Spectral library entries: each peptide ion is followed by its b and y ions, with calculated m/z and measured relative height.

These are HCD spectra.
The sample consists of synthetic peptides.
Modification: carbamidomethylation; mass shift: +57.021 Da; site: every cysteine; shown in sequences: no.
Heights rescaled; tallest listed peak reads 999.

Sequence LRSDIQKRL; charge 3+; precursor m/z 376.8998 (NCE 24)
[472.251, 999] <b4>
[329.224, 589] <y5^2>
[416.298, 430] <y3>
[544.357, 280] <y4>
[585.336, 220] <b5>
[508.304, 180] <y8^2>
[272.682, 80] <y4^2>
[236.629, 60] <b4^2>
[288.203, 60] <y2>
[430.253, 40] <y7^2>
[357.224, 30] <b3>
[713.394, 30] <b6>
[208.653, 20] <y3^2>
[293.171, 20] <b5^2>
[499.299, 20] <b8^2>
[270.192, 10] <b2>

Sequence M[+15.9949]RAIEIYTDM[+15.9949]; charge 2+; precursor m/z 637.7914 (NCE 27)
[730.392, 999] <b6>
[281.080, 979] <y2>
[893.455, 969] <b7>
[166.053, 959] <y1>
[382.128, 599] <y3>
[617.308, 500] <b5>
[1109.530, 490] <b9>
[994.503, 470] <b8>
[545.191, 380] <y4>
[488.265, 170] <b4>
[447.231, 70] <b7^2>
[497.755, 60] <b8^2>
[658.275, 60] <y5>
[304.144, 30] <b2>
[365.699, 30] <b6^2>
[555.268, 30] <b9^2>
[309.157, 20] <b5^2>
[375.181, 20] <b3>
[787.318, 20] <y6>

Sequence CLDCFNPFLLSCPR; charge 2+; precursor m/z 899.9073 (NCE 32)
[989.524, 999] <y8>
[1103.567, 390] <y9>
[632.318, 360] <y5>
[519.234, 340] <y4>
[389.149, 320] <b3>
[274.122, 190] <b2>
[272.172, 170] <y2>
[745.403, 160] <y6>
[1250.635, 160] <y10>
[1525.693, 160] <y12>
[432.202, 130] <y3>
[1410.666, 100] <y11>
[892.471, 80] <y7>
[549.180, 70] <b4>
[175.119, 50] <y1>
[696.248, 50] <b5>
[1527.643, 50] <b12>
[810.291, 40] <b6>
[495.266, 20] <y8^2>
[1054.412, 10] <b8>
[1167.496, 10] <b9>

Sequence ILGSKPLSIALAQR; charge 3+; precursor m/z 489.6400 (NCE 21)
[620.872, 999] <y12^2>
[677.414, 350] <y13^2>
[227.175, 230] <b2>
[558.336, 170] <y5>
[487.299, 160] <y4>
[374.215, 150] <y3>
[796.493, 110] <b8>
[490.811, 90] <b10^2>
[968.589, 70] <y9>
[279.672, 50] <y5^2>
[909.577, 50] <b9>
[980.614, 50] <b10>
[244.153, 40] <y4^2>
[303.178, 40] <y2>
[455.292, 40] <b9^2>
[336.214, 20] <y6^2>
[484.798, 20] <y9^2>
[547.353, 20] <b11^2>

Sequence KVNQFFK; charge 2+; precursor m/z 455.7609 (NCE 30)
[782.420, 999] <y6>
[683.351, 970] <y5>
[147.113, 542] <y1>
[294.181, 357] <y2>
[441.250, 257] <y3>
[617.341, 185] <b5>
[342.179, 143] <y5^2>
[764.409, 128] <b6>
[470.272, 114] <b4>
[569.308, 86] <y4>
[228.171, 71] <b2>
[342.214, 43] <b3>

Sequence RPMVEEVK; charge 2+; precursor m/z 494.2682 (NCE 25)
[742.355, 999] <b6>
[246.181, 589] <y2>
[841.424, 460] <b7>
[147.113, 270] <y1>
[613.313, 130] <b5>
[831.428, 90] <y7>
[375.224, 50] <y3>
[254.161, 40] <b2>
[371.681, 40] <b6^2>
[484.270, 30] <b4>
[734.375, 30] <y6>

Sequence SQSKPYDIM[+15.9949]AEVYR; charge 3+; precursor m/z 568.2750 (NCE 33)
[637.330, 999] <y5>
[806.368, 390] <b7>
[566.293, 340] <y4>
[216.098, 310] <b2>
[784.366, 310] <y6>
[437.251, 250] <y3>
[636.800, 240] <y10^2>
[175.119, 160] <y1>
[338.182, 130] <y2>
[919.452, 130] <b8>
[1272.593, 110] <y10>
[744.364, 70] <y12^2>
[303.130, 60] <b3>
[392.687, 60] <y6^2>
[403.688, 60] <b7^2>
[1012.477, 60] <y8>
[897.450, 50] <y7>
[691.341, 40] <b6>
[1175.540, 30] <y9>
[431.225, 20] <b4>
[449.229, 20] <y7^2>
[700.848, 20] <y11^2>

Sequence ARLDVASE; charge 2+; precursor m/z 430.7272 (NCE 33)
[456.257, 999] <b4>
[555.325, 689] <b5>
[148.060, 629] <y1>
[626.362, 549] <b6>
[235.092, 519] <y2>
[713.394, 140] <b7>
[228.146, 40] <b2>
[341.230, 20] <b3>
[228.632, 10] <b4^2>
[357.201, 10] <b7^2>

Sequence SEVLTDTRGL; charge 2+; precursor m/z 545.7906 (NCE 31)
[217.082, 999] <b2>
[775.431, 989] <y7>
[662.347, 939] <y6>
[446.272, 569] <y4>
[874.499, 519] <y8>
[316.150, 440] <b3>
[561.299, 260] <y5>
[429.234, 60] <b4>
[132.102, 50] <y1>
[345.224, 30] <y3>

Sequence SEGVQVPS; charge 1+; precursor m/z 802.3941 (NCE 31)
[274.103, 999] <b3>
[373.172, 829] <b4>
[501.230, 809] <b5>
[203.103, 679] <y2>
[600.299, 619] <b6>
[217.082, 320] <b2>
[302.171, 140] <y3>
[430.230, 40] <y4>

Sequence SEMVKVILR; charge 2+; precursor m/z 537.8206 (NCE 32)
[628.450, 999] <y5>
[217.082, 719] <b2>
[348.122, 549] <b3>
[727.519, 529] <y6>
[500.355, 519] <y4>
[429.783, 440] <y7^2>
[858.559, 430] <y7>
[401.287, 210] <y3>
[175.119, 160] <y1>
[314.729, 110] <y5^2>
[494.305, 100] <y8^2>
[447.191, 90] <b4>
[364.263, 80] <y6^2>
[288.203, 60] <y2>
[674.354, 60] <b6>
[575.286, 30] <b5>
[787.438, 30] <b7>
[900.522, 10] <b8>

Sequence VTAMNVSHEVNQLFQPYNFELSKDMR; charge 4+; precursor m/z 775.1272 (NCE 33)
[306.159, 999] <y2>
[700.337, 500] <y11^2>
[1399.667, 460] <y11>
[201.123, 350] <b2>
[749.397, 220] <y6>
[636.313, 210] <y5>
[878.440, 210] <y7>
[1139.551, 210] <y9>
[1025.508, 190] <y8>
[175.119, 150] <y1>
[655.812, 120] <b12^2>
[421.186, 100] <y3>
[969.446, 100] <b9>
[1302.615, 100] <y10>
[1182.557, 90] <b11>
[570.279, 70] <y9^2>
[1068.514, 70] <b10>
[549.281, 60] <y4>
[651.811, 60] <y10^2>
[712.354, 60] <b13^2>
[764.367, 60] <y12^2>
[513.258, 50] <y8^2>
[517.244, 50] <b5>
[591.782, 50] <b11^2>
[837.901, 50] <y13^2>
[403.201, 40] <b4>
[1527.726, 40] <y12>
[272.160, 30] <b3>
[485.227, 30] <b9^2>
[703.344, 30] <b7>
[840.403, 30] <b8>
[375.202, 10] <y6^2>

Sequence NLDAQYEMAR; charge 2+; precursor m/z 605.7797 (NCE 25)
[983.425, 999] <y8>
[228.134, 440] <b2>
[868.398, 330] <y7>
[669.302, 320] <y5>
[797.361, 220] <y6>
[343.161, 140] <b3>
[506.239, 120] <y4>
[414.198, 80] <b4>
[377.197, 70] <y3>
[175.119, 40] <y1>
[246.156, 40] <y2>
[542.257, 40] <b5>
[548.758, 40] <y9^2>
[965.403, 30] <b8>
[492.216, 20] <y8^2>
[705.320, 20] <b6>
[834.363, 10] <b7>
[1096.509, 10] <y9>

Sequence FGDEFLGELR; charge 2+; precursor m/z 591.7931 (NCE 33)
[474.267, 999] <y4>
[587.351, 879] <y5>
[734.420, 729] <y6>
[1035.510, 569] <y9>
[320.124, 509] <b3>
[288.203, 410] <y2>
[978.489, 350] <y8>
[863.462, 320] <y7>
[205.097, 290] <b2>
[449.167, 200] <b4>
[175.119, 150] <y1>
[417.246, 60] <y3>
[596.235, 50] <b5>
[709.319, 10] <b6>